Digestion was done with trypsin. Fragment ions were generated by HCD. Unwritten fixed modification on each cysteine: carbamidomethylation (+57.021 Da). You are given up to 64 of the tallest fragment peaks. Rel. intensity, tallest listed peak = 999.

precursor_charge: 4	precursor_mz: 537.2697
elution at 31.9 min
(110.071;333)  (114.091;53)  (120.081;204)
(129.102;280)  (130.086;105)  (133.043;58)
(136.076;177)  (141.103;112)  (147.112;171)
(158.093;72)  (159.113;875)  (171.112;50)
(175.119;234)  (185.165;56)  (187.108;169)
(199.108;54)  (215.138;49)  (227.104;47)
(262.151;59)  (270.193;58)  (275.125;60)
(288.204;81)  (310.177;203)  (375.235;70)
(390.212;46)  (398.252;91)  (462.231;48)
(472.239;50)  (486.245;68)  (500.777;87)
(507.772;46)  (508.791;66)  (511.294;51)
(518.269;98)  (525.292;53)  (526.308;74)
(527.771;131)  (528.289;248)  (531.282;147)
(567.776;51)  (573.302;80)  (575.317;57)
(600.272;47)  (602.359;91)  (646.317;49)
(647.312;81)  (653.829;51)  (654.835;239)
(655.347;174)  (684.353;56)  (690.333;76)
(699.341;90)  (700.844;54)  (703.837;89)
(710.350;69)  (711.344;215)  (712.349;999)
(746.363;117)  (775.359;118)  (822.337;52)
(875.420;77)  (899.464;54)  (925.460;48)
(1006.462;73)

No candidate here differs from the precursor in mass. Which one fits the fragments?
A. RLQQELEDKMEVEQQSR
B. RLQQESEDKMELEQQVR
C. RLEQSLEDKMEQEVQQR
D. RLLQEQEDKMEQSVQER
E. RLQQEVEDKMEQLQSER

Pick A, RLQQELEDKMEVEQQSR. b and y ion matches: 14 for A, 6 for B, 3 for C, 7 for D and 6 for E.

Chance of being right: 99%
What each peak is: 175.119 y1 | 655.347 b5 | 746.363 y12^2 | 518.269 y4 | 398.252 b3 | 647.312 y5 | 875.420 y7 | 526.308 b4 | 1006.462 y8 | 158.093 y1-17 | 262.151 y2 | 270.193 b2 | 700.844 b11^2 | 567.776 y9^2 | 390.212 y3